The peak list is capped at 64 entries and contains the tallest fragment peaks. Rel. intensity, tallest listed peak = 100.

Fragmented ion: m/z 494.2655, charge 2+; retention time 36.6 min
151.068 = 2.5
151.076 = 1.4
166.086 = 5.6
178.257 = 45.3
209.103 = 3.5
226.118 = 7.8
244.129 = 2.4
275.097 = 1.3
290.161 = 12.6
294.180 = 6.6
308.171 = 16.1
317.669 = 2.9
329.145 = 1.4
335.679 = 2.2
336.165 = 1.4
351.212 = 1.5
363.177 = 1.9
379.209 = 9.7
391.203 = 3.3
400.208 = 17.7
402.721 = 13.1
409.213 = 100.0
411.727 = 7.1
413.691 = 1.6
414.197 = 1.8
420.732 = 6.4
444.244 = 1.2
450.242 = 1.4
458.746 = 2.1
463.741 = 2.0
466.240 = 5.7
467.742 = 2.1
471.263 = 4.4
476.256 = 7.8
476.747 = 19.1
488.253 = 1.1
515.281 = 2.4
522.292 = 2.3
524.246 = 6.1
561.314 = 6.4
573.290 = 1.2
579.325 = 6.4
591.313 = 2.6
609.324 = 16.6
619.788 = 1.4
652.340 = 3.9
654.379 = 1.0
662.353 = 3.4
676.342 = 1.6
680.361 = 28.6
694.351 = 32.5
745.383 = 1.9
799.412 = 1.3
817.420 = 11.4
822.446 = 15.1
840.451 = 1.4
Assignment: AVHASLDKF
Match confidence: 99%
Theoretical neutral mass: 986.5185 Da
Precursor error: -2.1 ppm
Matched intensity: 47%
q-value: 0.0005
Order not fixed by the main ion series: none
Peak annotations:
166.086 → y(1)
294.180 → y(2)
522.292 → y(4)
609.324 → y(5)
680.361 → y(6)
817.420 → y(7)
458.746 → y(8)++
308.171 → b(3)
379.209 → b(4)
466.240 → b(5)
579.325 → b(6)
694.351 → b(7)
822.446 → b(8)
411.727 → b(8)++
591.313 → y(5)-H2O
662.353 → y(6)-H2O
799.412 → y(7)-H2O
400.208 → y(7)-H2O++
561.314 → b(6)-H2O
676.342 → b(7)-H2O
402.721 → b(8)-H2O++
351.212 → a(4)
209.103 → int(HA)
244.129 → int(DK)
444.244 → int(SLDK)

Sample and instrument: The biological material was derived from Homo sapiens. Which protease was used? None; the peptides were measured undigested. Instrument used: Orbitrap Fusion Lumos. Fragmentation used: CID.